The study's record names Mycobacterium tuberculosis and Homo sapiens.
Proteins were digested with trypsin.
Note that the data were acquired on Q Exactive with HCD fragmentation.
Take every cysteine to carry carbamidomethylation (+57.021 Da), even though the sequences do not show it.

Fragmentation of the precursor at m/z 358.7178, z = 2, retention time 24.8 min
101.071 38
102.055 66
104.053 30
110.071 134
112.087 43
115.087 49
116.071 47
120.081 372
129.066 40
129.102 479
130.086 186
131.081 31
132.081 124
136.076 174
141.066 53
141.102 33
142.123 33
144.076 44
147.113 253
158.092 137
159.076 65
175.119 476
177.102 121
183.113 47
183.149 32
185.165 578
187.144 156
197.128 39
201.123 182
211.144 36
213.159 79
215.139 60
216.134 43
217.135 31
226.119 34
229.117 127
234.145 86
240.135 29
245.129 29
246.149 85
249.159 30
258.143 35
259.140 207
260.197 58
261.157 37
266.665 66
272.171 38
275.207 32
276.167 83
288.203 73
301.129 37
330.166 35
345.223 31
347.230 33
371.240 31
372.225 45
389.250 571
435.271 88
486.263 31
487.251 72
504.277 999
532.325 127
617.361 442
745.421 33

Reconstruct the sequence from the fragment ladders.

The precursor has m/z 358.7178 and charge 2+, which gives a neutral mass of 715.421 Da.

y ladder from the C-terminus, baseline water + proton = 19.018:
y1 147.113: +128.095 = K
y? 261.157: +114.044 = a mass that would fit N, or G + G
y? 389.250: +128.093 = K
y? 504.277: +115.027 = D
y? 617.361: +113.084 = L/I
Taking the last y ion from MH+ leaves 99.07 = V

Combined: VLDK{114.044}K. These steps give only the mass of each gap. Any L could be I.

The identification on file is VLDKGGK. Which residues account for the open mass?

GG weighs 114.043, for the gap of 114.044.
The whole peptide comes to 715.423 Da, against 715.421 measured.

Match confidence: strong
Next best: VLGKDGK, very weak
Fragment annotation under the best match:
  147.113 y1
  261.157 y3
  389.250 y4
  504.277 y5
  617.361 y6
  213.159 b2
  129.102 y1-H2O
  130.086 y1-NH3
  371.240 y4-H2O
  372.225 y4-NH3
  486.263 y5-H2O
  487.251 y5-NH3
  185.165 a2
  201.123 int(LD-CO)
  229.117 int(LD)